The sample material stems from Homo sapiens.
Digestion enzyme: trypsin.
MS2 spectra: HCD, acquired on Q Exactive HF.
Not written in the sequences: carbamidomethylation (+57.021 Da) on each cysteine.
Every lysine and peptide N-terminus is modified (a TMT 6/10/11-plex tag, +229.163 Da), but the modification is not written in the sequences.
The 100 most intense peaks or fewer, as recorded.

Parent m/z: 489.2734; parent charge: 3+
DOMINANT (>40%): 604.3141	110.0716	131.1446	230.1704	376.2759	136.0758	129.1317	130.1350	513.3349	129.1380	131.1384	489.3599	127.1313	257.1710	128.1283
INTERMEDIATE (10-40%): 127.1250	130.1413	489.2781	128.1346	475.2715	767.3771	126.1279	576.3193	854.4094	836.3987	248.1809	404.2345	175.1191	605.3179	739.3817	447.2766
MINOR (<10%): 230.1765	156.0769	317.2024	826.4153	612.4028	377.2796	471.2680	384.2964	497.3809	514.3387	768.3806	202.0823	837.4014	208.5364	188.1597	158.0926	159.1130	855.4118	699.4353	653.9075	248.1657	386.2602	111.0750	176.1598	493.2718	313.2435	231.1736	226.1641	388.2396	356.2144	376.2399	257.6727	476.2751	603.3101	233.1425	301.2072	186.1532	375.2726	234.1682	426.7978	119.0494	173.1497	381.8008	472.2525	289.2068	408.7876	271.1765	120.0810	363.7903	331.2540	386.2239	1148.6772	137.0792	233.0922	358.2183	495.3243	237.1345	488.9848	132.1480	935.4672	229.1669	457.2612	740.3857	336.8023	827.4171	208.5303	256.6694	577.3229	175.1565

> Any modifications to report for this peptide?
No, there is none to report.

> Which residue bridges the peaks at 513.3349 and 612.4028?
Spacing 99.0679 -> valine (V), residue mass 99.0684.

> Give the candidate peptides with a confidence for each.
  SSAEYSVHK (0.99)

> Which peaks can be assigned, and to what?
mz,ion
604.31,b4
110.07,immonium H
131.14,reporter ion
230.17,cleaved tag
376.28,y1
136.08,immonium Y
129.13,reporter ion
130.14,reporter ion
513.33,y2
129.14,reporter ion
131.14,reporter ion
127.13,reporter ion
257.17,y2(2+)
128.13,reporter ion
127.13,reporter ion
130.14,reporter ion
128.13,reporter ion
475.27,b3
767.38,b5
126.13,reporter ion
576.32,a4
854.41,b6
836.40,b6-18
404.23,b2
605.32,b4 isotope
739.38,a5
447.28,a3
317.20,b1
826.42,a6
612.40,y3
377.28,y1 isotope
514.34,y2 isotope
768.38,b5 isotope
837.40,b6-18 isotope
855.41,b6 isotope
699.44,y4
111.08,immonium H isotope
231.17,cleaved tag isotope
376.24,a2
257.67,y2(2+) isotope
476.28,b3 isotope
289.21,a1
386.22,b2-18
137.08,immonium Y isotope
495.32,y2-18
237.13,internal VH
132.15,reporter ion isotope
935.47,b7-18
457.26,b3-18
740.39,a5 isotope
827.42,a6 isotope
577.32,a4 isotope

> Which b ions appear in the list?
b1, b2, b3, b4, b5 and b6.